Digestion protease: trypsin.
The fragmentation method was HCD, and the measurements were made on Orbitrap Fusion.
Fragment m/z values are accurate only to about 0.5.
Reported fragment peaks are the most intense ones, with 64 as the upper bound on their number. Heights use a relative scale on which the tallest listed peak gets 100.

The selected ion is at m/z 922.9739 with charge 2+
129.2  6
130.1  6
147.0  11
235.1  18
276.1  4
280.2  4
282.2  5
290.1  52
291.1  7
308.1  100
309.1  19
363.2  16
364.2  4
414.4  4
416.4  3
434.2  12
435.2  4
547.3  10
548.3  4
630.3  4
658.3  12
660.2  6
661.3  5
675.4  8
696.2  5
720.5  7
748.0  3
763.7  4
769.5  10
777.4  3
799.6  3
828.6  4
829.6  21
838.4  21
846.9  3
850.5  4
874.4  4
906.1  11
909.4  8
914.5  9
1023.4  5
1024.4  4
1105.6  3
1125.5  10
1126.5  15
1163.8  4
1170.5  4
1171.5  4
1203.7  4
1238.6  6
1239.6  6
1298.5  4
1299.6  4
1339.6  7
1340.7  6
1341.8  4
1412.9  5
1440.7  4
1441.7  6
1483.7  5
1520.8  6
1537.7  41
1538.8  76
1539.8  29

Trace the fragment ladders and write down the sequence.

The precursor is at m/z 922.9739, its charge is 2+, and its neutral mass is 1843.933 Da.

In the y series, reading runs from the C-terminus and begins at water plus a proton (19.018):
y1 147.0: +128.0 = K/Q
y2 276.1: +129.1 = E
y3 363.2: +87.1 = S
y4 434.2: +71.0 = A
y5 547.3: +113.1 = L/I
y6 675.4: +128.1 = K/Q
y ion 909.4: +234.0 = an unassigned stretch
y ion 1125.5: +216.1 = a gap that could be C + L/I, or D + T, or E + S
y ion 1238.6: +113.1 = L/I
y ion 1339.6: +101.0 = T
y ion 1440.7: +101.1 = T
y ion 1537.7: +97.0 = P
What is left from the last y ion to MH+: 307.2 = an unassigned stretch

Take a proton (1.007) as the start and read the b series from the N-terminus:
b ion 308.1: +307.1 = an unassigned stretch
b ion 720.5: +412.4 = an unassigned stretch
b ion 1023.4: +302.9 = a gap that could be F + R, or M(+15.99) + R
b ion 1170.5: +147.1 = F

From b 1023.4, y 909.4 and the neutral mass: 86.9 = S

Reading, N- to C-terminus: [gap 307.1]PTTL[gap 216.1]SF(K/Q)LASE(K/Q) (unresolved stretches are given as masses). L is written for L/I.

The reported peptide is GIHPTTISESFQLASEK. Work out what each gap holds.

GIH weighs 307.164, for the gap of 307.1.
SE weighs 216.075, for the gap of 216.1.
Its calculated mass is 1843.932 Da, and the precursor gives 1843.933.

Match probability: 99%
Marked peaks:
y1: 147.0
y2: 276.1
y3: 363.2
y4: 434.2
y5: 547.3
y6: 675.4
y8: 909.4
y10: 1125.5
y11: 1238.6
y12: 1339.6
y13: 1440.7
y14: 1537.7
y14^2+: 769.5
y15^2+: 838.4
b3: 308.1
b7: 720.5
b10: 1023.4
b11: 1170.5
y1-18: 129.2
y6-17: 658.3
b3-18: 290.1
a3: 280.2
y3 13C: 364.2
y4 13C: 435.2
y5 13C: 548.3
b10 13C: 1024.4
b11 13C: 1171.5
y12 13C: 1340.7